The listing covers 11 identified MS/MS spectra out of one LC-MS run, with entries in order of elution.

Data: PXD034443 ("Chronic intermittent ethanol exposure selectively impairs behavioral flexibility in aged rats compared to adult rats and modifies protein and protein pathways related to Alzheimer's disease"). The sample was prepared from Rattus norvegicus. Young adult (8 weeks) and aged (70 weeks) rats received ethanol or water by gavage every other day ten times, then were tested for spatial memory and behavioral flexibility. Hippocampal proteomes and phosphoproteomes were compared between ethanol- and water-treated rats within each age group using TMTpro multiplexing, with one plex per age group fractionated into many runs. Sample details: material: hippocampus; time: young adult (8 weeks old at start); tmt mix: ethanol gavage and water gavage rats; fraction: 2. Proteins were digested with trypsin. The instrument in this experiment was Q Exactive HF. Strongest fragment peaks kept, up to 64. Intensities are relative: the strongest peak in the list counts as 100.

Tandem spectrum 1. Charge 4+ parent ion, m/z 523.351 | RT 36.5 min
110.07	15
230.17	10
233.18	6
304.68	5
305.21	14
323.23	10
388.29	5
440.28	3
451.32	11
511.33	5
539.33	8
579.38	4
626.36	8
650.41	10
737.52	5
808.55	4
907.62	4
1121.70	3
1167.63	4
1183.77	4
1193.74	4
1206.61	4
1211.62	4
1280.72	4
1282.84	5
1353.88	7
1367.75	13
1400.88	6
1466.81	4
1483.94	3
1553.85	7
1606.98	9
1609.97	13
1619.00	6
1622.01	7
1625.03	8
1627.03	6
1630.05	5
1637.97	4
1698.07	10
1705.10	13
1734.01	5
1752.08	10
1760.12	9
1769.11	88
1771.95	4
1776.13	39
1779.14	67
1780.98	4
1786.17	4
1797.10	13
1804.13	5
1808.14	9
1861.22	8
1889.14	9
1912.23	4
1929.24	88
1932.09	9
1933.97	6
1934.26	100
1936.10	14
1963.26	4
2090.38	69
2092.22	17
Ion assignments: 305.21 (intact tag); 451.32 (y1+); 579.38 (y2+); 650.41 (y3+); 737.52 (b1+); 808.55 (b2+); 907.62 (b3+); 1183.77 (y5+); 1282.84 (y6+); 1353.88 (y7+); 2090.38 (precursor+)
Peptide matches:
* [TMTpro]-K[TMTpro]AVTK[TMTpro]AQK[TMTpro], probability 90%
PTMs: a TMTpro tag on the N-terminus, a TMTpro tag on K1, a TMTpro tag on K5 and a TMTpro tag on K8; Calculated monoisotopic mass: 2089.3729 Da; Backbone bonds with an ion: 6 of 7; Order not shown by the fragments: T4-K5

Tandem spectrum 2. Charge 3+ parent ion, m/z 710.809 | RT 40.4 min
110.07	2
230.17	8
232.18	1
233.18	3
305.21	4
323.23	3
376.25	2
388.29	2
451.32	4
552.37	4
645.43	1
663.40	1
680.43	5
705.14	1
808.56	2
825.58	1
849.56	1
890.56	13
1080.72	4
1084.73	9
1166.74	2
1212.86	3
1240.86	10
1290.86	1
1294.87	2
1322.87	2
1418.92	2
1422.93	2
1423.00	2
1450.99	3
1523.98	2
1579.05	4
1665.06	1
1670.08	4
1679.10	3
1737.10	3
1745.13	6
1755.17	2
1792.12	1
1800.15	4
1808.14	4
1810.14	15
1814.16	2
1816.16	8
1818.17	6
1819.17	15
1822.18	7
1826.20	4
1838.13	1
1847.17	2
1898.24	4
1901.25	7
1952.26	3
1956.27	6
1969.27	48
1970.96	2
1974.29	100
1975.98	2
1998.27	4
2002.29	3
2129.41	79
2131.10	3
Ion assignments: 305.21 (intact tag); 376.25 (b1+); 451.32 (y1+); 552.37 (y2+); 663.40 (y3-NH3+); 680.43 (y3+); 705.14 (precursor-NH3+++); 808.56 (b2+); 890.56 (y5+); 1212.86 (a3+); 1240.86 (b3+); 1322.87 (y6+); 1423.00 (a5+); 1450.99 (b5+); 1579.05 (b6+); 1755.17 (y7+)
Peptide matches:
* [TMTpro]-AK[TMTpro]K[TMTpro]PIQTK[TMTpro], probability 90%
PTMs: a TMTpro tag on the N-terminus, a TMTpro tag on K2, a TMTpro tag on K3 and a TMTpro tag on K8; Calculated monoisotopic mass: 2129.4042 Da; Backbone bonds with an ion: 6 of 7; Order not shown by the fragments: P4-I5

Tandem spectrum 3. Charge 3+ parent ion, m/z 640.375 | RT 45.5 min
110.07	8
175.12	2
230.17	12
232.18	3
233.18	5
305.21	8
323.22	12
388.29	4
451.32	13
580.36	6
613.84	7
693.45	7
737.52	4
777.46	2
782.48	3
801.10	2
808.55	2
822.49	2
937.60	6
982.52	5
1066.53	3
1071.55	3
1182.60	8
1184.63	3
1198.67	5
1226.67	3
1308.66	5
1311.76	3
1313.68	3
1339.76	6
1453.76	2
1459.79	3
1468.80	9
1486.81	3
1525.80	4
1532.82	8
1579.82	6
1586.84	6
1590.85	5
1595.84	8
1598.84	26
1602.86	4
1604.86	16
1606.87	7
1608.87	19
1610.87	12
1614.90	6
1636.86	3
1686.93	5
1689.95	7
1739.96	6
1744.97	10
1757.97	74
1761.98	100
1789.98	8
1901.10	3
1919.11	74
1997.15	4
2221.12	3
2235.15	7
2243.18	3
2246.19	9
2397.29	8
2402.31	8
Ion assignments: 305.21 (intact tag); 451.32 (y1+); 580.36 (y2+); 613.84 (b5++); 693.45 (y3+); 737.52 (b1+); 808.55 (b2+); 822.49 (y4+); 937.60 (b3+); 982.52 (y5+); 1182.60 (y7+); 1198.67 (a5+); 1226.67 (b5+); 1311.76 (a6+); 1339.76 (b6+); 1468.80 (b7+); 1919.11 (precursor+)
Peptide matches:
* [TMTpro]-K[TMTpro]AEC[Carbamidomethyl]ELEK[TMTpro], probability 90%
PTMs: a TMTpro tag on the N-terminus, a TMTpro tag on K1, carbamidomethylation on C4 and a TMTpro tag on K8; Calculated monoisotopic mass: 1918.1015 Da; Backbone bonds with an ion: 7 of 7; Order not shown by the fragments: none

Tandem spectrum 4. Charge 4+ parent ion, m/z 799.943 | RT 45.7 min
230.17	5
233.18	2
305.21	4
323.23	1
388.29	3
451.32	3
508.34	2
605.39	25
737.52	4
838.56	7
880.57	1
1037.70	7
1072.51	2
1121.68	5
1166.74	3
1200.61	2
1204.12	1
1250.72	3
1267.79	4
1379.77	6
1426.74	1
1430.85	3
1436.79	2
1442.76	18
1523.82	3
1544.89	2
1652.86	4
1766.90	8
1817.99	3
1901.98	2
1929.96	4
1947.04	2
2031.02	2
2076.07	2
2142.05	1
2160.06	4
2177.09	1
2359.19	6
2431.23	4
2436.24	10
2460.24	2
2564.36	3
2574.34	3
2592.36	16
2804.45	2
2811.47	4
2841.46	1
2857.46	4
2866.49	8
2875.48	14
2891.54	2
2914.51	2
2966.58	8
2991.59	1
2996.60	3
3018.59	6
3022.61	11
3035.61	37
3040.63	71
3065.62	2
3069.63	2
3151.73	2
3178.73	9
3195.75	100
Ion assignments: 305.21 (intact tag); 451.32 (y1+); 508.34 (y2+); 605.39 (y3+); 737.52 (b1+); 838.56 (b2+); 1037.70 (y4+); 1121.68 (b5+); 1166.74 (y5+); 1250.72 (b6+); 1267.79 (y6+); 1379.77 (b7+); 1430.85 (y7+); 1436.79 (b8+); 1523.82 (b9+); 1544.89 (y8+); 1652.86 (b10+); 1766.90 (b11+); 1817.99 (y11+); 1901.98 (a12+); 1929.96 (b12+); 1947.04 (y12+); 2031.02 (b13+); 2076.07 (y13+); 2142.05 (b14-H2O+); 2160.06 (b14+); 2359.19 (y16+); 2460.24 (y17+); 2564.36 (a15+); 2574.34 (b15-H2O+); 2592.36 (b15+)
Peptide matches:
* [TMTpro]-K[TMTpro]TPGEEEGSENYTEK[TMTpro]PGK[TMTpro], probability 99%
PTMs: a TMTpro tag on the N-terminus, a TMTpro tag on K1, a TMTpro tag on K15 and a TMTpro tag on K18; Calculated monoisotopic mass: 3195.7406 Da; Backbone bonds with an ion: 15 of 17; Order not shown by the fragments: P3-E5

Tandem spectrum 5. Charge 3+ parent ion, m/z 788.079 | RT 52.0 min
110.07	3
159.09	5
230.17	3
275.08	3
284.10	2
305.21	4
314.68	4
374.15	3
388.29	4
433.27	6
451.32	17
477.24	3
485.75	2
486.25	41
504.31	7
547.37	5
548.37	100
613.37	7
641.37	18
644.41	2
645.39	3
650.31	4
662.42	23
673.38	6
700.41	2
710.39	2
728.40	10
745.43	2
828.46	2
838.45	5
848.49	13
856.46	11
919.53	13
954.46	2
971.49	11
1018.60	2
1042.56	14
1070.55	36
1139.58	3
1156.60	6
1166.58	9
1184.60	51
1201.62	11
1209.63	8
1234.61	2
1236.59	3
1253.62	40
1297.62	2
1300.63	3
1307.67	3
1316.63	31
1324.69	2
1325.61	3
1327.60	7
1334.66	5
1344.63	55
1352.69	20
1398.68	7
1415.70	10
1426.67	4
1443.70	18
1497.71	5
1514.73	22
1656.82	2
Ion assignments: 110.07 (imm(H)); 159.09 (imm(W)); 275.08 (internal NC[Carbamidomethyl]); 305.21 (intact tag); 374.15 (internal VNC[Carbamidomethyl]); 433.27 (b1+); 451.32 (y1+); 477.24 (b6-H2O++); 486.25 (b6++); 504.31 (b2+); 548.37 (y2+); 613.37 (a3+); 641.37 (b3+); 644.41 (y3-H2O+); 645.39 (y3-NH3+); 662.42 (y3+); 700.41 (a4+); 710.39 (b4-H2O+); 728.40 (b4+); 828.46 (a5+); 838.45 (b5-H2O+); 848.49 (y4+); 856.46 (b5+); 919.53 (y5+); 954.46 (b6-NH3+); 971.49 (b6+); 1018.60 (y6+); 1042.56 (a7+); 1070.55 (b7+); 1156.60 (a8+); 1166.58 (b8-H2O+); 1184.60 (b8+); 1316.63 (a9+); 1327.60 (b9-NH3+); 1344.63 (b9+); 1415.70 (a10+); 1426.67 (b10-NH3+); 1443.70 (b10+); 1497.71 (b11-NH3+); 1514.73 (b11+)
Peptide matches:
* [TMTpro]-QAHSQDVNC[Carbamidomethyl]VAWNPK[TMTpro], probability 99%
PTMs: a TMTpro tag on the N-terminus, carbamidomethylation on C9 and a TMTpro tag on K15; Calculated monoisotopic mass: 2361.2145 Da; Backbone bonds with an ion: 14 of 14; Order not shown by the fragments: none

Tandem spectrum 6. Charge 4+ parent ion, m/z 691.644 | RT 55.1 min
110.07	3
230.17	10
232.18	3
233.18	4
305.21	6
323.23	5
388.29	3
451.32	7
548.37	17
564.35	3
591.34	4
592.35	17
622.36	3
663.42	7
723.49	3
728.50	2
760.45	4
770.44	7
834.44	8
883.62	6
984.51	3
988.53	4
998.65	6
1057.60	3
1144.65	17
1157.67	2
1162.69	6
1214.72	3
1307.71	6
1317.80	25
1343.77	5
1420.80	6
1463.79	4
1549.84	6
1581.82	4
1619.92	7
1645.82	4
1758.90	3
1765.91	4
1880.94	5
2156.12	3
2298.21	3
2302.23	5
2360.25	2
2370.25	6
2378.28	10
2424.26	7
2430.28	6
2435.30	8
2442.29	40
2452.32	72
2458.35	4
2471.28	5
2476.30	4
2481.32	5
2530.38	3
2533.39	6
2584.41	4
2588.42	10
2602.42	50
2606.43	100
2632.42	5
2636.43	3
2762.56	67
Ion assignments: 305.21 (intact tag); 451.32 (y1+); 883.62 (y2+); 998.65 (y3+); 1144.65 (b4+); 1214.72 (y5+); 1307.71 (b5+); 1343.77 (y6+); 1420.80 (b6+); 1549.84 (b7+); 1619.92 (y8+); 1765.91 (b9+); 1880.94 (b10+)
Peptide matches:
* [TMTpro]-YK[TMTpro]EDYIETDDK[TMTpro]K[TMTpro], probability 90%
PTMs: a TMTpro tag on the N-terminus, a TMTpro tag on K2, a TMTpro tag on K11 and a TMTpro tag on K12; Calculated monoisotopic mass: 2762.5485 Da; Backbone bonds with an ion: 7 of 11; Order not shown by the fragments: Y1-D4, T8-D9

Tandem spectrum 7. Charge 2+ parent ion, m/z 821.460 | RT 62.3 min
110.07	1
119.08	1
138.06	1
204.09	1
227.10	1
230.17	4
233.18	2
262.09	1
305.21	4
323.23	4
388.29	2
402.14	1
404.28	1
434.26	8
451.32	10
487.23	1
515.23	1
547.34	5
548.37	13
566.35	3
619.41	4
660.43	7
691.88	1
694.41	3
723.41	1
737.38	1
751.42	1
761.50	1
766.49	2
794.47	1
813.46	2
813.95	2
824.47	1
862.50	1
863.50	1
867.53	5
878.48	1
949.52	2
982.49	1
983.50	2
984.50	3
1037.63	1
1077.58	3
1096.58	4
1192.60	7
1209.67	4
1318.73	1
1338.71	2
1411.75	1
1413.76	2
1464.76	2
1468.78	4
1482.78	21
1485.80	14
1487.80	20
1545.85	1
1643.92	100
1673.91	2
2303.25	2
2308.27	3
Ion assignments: 305.21 (intact tag); 434.26 (b1+); 451.32 (y1+); 547.34 (b2+); 566.35 (y2+); 660.43 (b3+); 694.41 (y3+); 982.49 (y6+); 1077.58 (y7-H2O+)
Peptide matches:
* [TMTpro]-ELLC[Carbamidomethyl]GAQDK[TMTpro], probability 90%
PTMs: a TMTpro tag on the N-terminus, carbamidomethylation on C4 and a TMTpro tag on K9; Calculated monoisotopic mass: 1640.9053 Da; Backbone bonds with an ion: 6 of 8; Order not shown by the fragments: C4-A6

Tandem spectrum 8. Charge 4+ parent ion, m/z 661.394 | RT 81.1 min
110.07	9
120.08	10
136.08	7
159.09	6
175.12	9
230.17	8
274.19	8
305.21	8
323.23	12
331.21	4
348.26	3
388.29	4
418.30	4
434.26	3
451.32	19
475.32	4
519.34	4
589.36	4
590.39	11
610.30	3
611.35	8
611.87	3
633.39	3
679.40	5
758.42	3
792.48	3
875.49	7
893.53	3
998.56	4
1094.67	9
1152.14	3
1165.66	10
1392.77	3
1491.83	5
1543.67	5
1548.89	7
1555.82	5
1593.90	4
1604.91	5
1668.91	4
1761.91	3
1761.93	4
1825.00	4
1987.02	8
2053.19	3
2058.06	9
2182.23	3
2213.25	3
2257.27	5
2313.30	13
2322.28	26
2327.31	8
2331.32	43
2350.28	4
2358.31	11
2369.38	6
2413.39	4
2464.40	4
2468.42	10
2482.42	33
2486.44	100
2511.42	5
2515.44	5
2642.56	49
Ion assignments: 175.12 (y1+); 274.19 (y2+); 305.21 (intact tag); 434.26 (b1+); 519.34 (a2+); 611.87 (b5++); 1094.67 (b4+); 1548.89 (y10+); 1593.90 (b8+); 2369.38 (b12+); 2642.56 (precursor+)
Peptide matches:
* [TMTpro]-ELK[TMTpro]DQIEELK[TMTpro]TEVR, probability 90%
PTMs: a TMTpro tag on the N-terminus, a TMTpro tag on K3 and a TMTpro tag on K10; Calculated monoisotopic mass: 2641.5472 Da; Backbone bonds with an ion: 6 of 13; Order not shown by the fragments: L2-D4, I6-E8, L9-E12

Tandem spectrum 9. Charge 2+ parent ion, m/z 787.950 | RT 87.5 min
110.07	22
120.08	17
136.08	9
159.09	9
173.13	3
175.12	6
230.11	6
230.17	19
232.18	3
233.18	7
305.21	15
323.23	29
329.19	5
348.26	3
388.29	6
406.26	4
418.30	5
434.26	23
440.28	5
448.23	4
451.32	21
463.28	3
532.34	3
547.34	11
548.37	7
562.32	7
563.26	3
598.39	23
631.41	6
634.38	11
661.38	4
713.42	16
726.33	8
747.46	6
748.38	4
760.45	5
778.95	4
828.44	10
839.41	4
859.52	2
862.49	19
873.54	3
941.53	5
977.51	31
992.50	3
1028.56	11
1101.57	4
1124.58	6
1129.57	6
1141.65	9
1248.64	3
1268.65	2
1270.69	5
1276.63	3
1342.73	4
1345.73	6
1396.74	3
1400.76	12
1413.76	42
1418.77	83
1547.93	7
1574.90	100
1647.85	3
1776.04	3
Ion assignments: 120.08 (imm(F)); 305.21 (intact tag); 406.26 (a1+); 434.26 (b1+); 451.32 (y1+); 547.34 (b2+); 562.32 (y7-H2O++); 598.39 (y2+); 634.38 (b3+); 713.42 (y3+); 747.46 (b4+); 778.95 (precursor-H2O++); 828.44 (y4+); 862.49 (b5+); 941.53 (y5+); 977.51 (b6+); 1028.56 (y6+); 1124.58 (b7+); 1141.65 (y7+); 1574.90 (precursor+)
Peptide matches:
* [TMTpro]-ELSLDDFK[TMTpro], probability 99%
PTMs: a TMTpro tag on the N-terminus and a TMTpro tag on K8; Calculated monoisotopic mass: 1573.8849 Da; Backbone bonds with an ion: 7 of 7; Order not shown by the fragments: none

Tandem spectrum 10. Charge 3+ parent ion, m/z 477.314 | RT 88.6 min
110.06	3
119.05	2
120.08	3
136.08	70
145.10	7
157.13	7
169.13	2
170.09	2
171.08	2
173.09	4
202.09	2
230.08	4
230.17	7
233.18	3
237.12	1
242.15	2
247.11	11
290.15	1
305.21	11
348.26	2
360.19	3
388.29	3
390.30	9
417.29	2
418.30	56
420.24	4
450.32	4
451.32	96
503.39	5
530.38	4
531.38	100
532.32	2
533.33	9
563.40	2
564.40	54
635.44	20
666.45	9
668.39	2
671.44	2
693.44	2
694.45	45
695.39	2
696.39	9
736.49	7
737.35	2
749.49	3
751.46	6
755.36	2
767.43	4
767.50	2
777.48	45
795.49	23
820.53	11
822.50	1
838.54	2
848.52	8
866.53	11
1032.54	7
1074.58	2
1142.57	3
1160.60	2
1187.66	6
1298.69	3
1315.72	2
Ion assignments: 136.08 (imm(Y)); 145.10 (internal TA-CO); 173.09 (internal TA); 305.21 (intact tag); 390.30 (a1+); 418.30 (b1+); 451.32 (y1+); 503.39 (a2+); 531.38 (b2+); 564.40 (y2+); 635.44 (y3+); 666.45 (a3+); 694.45 (b3+); 736.49 (y4+); 767.50 (a4+); 777.48 (b4-H2O+); 795.49 (b4+); 838.54 (a5+); 848.52 (b5-H2O+); 866.53 (b5+)
Peptide matches:
* [TMTpro]-LLYTALK[TMTpro], probability 99%
PTMs: a TMTpro tag on the N-terminus and a TMTpro tag on K7; Calculated monoisotopic mass: 1428.9201 Da; Backbone bonds with an ion: 6 of 6; Order not shown by the fragments: none

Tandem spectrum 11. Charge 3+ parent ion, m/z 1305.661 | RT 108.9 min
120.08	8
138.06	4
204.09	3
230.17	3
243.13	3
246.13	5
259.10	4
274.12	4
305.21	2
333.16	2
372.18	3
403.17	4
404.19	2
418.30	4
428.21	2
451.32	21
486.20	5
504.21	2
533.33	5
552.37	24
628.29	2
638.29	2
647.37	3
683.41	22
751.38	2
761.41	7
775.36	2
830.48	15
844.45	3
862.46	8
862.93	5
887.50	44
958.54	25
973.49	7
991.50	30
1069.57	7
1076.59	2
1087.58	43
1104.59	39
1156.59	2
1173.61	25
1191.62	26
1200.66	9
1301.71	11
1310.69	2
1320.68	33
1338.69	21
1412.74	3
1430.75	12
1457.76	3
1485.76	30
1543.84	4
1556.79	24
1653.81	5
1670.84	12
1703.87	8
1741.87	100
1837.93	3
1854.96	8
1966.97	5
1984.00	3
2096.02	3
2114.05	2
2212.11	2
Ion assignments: 120.08 (imm(F)); 243.13 (internal EL); 246.13 (internal C[Carbamidomethyl]I-CO); 274.12 (internal C[Carbamidomethyl]I); 305.21 (intact tag); 333.16 (internal FAN); 372.18 (internal LEE); 403.17 (internal C[Carbamidomethyl]IE); 404.19 (internal FANA); 418.30 (b1+); 428.21 (internal NALE); 451.32 (y1+); 504.21 (internal C[Carbamidomethyl]IET); 533.33 (b2+); 552.37 (y2+); 647.37 (b3+); 683.41 (y3+); 761.41 (b4+); 830.48 (y4+); 844.45 (b5-H2O+); 862.46 (b5+); 887.50 (y5+); 958.54 (y6+); 973.49 (b6-H2O+); 991.50 (b6+); 1069.57 (y7-H2O+); 1076.59 (a7+); 1087.58 (y7+); 1104.59 (b7+); 1173.61 (b8-H2O+); 1191.62 (b8+); 1200.66 (y8+); 1301.71 (y9+); 1310.69 (a9+); 1320.68 (b9-H2O+); 1338.69 (b9+); 1412.74 (y10-H2O+); 1430.75 (y10+); 1457.76 (a10+); 1485.76 (b10+); 1543.84 (y11+); 1556.79 (b11+); 1653.81 (b12-NH3+); 1670.84 (b12+); 1703.87 (y12+); 1741.87 (b13+); 1837.93 (b14-NH3+); 1854.96 (b14+); 1966.97 (b15-NH3+); 1984.00 (b15+); 2096.02 (b16-NH3+); 2212.11 (b17+)
Peptide matches:
* [TMTpro]-LDNNTELSFFANALEEVC[Carbamidomethyl]IETIEAGFMTK[TMTpro], probability 99%
PTMs: a TMTpro tag on the N-terminus, carbamidomethylation on C18 and a TMTpro tag on K29; Calculated monoisotopic mass: 3913.9615 Da; Backbone bonds with an ion: 27 of 28; Order not shown by the fragments: E16-V17